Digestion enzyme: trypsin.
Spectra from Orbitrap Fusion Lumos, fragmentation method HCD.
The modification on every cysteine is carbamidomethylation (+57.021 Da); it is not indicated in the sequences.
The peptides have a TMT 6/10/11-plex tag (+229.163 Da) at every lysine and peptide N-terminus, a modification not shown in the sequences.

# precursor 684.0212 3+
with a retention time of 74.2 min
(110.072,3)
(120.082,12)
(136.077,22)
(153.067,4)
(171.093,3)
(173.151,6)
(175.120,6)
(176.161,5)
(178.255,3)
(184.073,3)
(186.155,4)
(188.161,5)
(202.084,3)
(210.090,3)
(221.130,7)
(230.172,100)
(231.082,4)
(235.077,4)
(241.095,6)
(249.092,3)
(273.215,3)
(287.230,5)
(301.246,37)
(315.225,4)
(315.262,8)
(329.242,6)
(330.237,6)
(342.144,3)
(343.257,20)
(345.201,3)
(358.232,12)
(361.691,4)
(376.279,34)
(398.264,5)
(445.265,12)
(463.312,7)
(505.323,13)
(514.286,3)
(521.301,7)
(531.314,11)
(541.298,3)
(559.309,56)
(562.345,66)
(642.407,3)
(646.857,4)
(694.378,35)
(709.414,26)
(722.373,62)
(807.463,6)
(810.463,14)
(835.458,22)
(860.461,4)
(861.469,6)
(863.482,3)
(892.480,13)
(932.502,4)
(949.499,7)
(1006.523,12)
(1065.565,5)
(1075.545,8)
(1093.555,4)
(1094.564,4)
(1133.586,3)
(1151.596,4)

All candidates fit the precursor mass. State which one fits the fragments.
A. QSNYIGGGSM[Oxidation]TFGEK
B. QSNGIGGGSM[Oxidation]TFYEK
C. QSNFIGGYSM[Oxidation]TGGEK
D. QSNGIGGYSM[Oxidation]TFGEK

A, which is QSNYIGGGSM[Oxidation]TFGEK. The b and y ions that match come to 14 for A, 5 for B, 6 for C and 10 for D.

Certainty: 0.99
Identified fragments:
  120.082 Imm-F
  136.077 Imm-Y
  184.073 internal SN-H2O
  202.084 internal SN
  230.172 intact tag
  231.082 internal M[Oxidation]T-H2O
  235.077 internal SM[Oxidation]
  249.092 internal M[Oxidation]T
  330.237 a1
  358.232 b1
  376.279 y1
  445.265 b2
  505.323 y2
  531.314 a3
  541.298 b3-H2O
  559.309 b3
  562.345 y3
  694.378 a4
  709.414 y4
  722.373 b4
  807.463 a5
  810.463 y5
  835.458 b5
  892.480 b6
  949.499 b7
  1006.523 b8
  1065.565 a9
  1075.545 b9-H2O
  1093.555 b9
  1094.564 b9 iso1
  1151.596 y10-CH4SO